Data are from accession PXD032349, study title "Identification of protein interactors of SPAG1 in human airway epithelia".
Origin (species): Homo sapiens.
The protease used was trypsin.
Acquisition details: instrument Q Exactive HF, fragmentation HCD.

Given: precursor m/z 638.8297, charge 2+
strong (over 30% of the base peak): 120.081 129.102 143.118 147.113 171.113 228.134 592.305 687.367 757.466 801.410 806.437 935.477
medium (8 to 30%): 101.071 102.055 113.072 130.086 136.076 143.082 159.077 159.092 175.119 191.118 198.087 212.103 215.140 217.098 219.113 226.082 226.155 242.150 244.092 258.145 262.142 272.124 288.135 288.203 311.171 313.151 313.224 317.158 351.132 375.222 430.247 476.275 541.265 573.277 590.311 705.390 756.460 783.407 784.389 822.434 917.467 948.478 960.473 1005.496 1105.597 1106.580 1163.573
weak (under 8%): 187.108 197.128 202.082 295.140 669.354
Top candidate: LGTGFNPNTLDK - 99%
Molecular formula: C56H89N15O19; Monoisotopic mass: 1275.6459 Da; Precursor error: -0.8 ppm; Explained intensity: 54%; Bonds covered: 11 of 11; Protein match: Dedicator of cytokinesis protein 7 (DOCK7, Q96N67); Location: 134-145; Species: Homo sapiens
Peak labels:
687.367 → y6
171.113 → b2
129.102 → y1-H2O
120.081 → immonium F
143.118 → a2
801.410 → y7
147.113 → y1
1005.496 → y9
262.142 → y2
130.086 → y1-NH3
159.077 → internal GT
541.265 → internal PNTLD
212.103 → internal NP
476.275 → y4
573.277 → b6-NH3
948.478 → y8
375.222 → y3
313.151 → internal PNT
1163.573 → y11
311.171 → b4-H2O
215.140 → internal TL
783.407 → y7-H2O
784.389 → y7-NH3
590.311 → y5
669.354 → y6-H2O
295.140 → internal PNT-H2O
197.128 → internal TL-H2O